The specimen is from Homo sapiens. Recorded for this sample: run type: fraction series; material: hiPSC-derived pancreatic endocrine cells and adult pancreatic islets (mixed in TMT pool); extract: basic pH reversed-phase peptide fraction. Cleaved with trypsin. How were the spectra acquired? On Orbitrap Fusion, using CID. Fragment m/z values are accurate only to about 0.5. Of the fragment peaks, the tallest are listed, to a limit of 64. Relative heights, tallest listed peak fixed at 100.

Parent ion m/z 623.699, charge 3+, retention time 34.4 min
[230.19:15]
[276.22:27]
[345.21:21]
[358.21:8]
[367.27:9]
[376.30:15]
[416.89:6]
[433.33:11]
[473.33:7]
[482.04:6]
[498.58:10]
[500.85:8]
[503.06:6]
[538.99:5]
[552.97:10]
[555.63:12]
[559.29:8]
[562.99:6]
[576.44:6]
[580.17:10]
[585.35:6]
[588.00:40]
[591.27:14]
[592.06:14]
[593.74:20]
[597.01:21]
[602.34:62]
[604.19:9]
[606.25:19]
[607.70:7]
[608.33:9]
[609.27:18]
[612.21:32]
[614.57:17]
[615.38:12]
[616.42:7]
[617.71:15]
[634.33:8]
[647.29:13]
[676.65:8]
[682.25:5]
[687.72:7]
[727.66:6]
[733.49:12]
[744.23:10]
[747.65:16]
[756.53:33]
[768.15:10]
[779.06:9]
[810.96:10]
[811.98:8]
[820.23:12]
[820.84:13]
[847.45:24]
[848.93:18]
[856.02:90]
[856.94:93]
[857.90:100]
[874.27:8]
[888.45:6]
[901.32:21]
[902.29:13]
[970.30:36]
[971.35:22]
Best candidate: [+229.1629]-QC[+57.0215]EINYVK[+229.1629]K[+229.1629]
Assignment confidence: 99%
Mods: a TMT 6/10/11-plex tag on the N-terminus, carbamidomethylation on C2, a TMT 6/10/11-plex tag on K8 and a TMT 6/10/11-plex tag on K9; Chemical formula: C75[13C]12H144N17[15N]3O22S; Theoretical neutral mass: 1868.0798 Da; Explained intensity: 17%; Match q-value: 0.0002; From protein: Protein FRG1 (FRG1, Q14331); Order not fixed by the main ion series: none
Ion assignments:
y1	376.30
y2	733.49
y2++	367.27
y3++	416.89
y4++	498.58
y5++	555.63
y6++	612.21
y7++	676.65
y8++	756.53
b1	358.21
b3	647.29
b5	874.27
b8++ or y8-H2O++	747.65
prec-H2O+++	617.71